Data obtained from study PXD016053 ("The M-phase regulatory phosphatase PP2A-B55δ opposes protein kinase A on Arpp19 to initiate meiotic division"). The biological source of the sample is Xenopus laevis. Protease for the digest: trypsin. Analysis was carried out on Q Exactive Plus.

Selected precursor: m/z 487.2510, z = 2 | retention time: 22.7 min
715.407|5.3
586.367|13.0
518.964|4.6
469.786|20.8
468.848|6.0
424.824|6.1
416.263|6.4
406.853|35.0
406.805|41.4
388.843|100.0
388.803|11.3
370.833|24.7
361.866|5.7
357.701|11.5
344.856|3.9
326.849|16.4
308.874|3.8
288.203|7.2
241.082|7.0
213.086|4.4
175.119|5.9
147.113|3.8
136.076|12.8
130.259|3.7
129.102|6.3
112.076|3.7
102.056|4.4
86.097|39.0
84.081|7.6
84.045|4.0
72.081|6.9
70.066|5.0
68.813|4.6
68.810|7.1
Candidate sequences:
1) EEEGIQLR, weak
2) EEEGLQLR, weak
These differ only by I and L, which have the same mass.
Neutral mass: 972.487 Da
Interpreted peaks, taking the likeliest candidate: {"y1+": 175.119, "y2+": 288.203, "y3+": 416.263, "y5+": 586.367, "y6+": 715.407, "b2-H2O+": 241.082, "a1+": 102.056, "immonium E-H2O": 84.045, "immonium L/I": 86.097}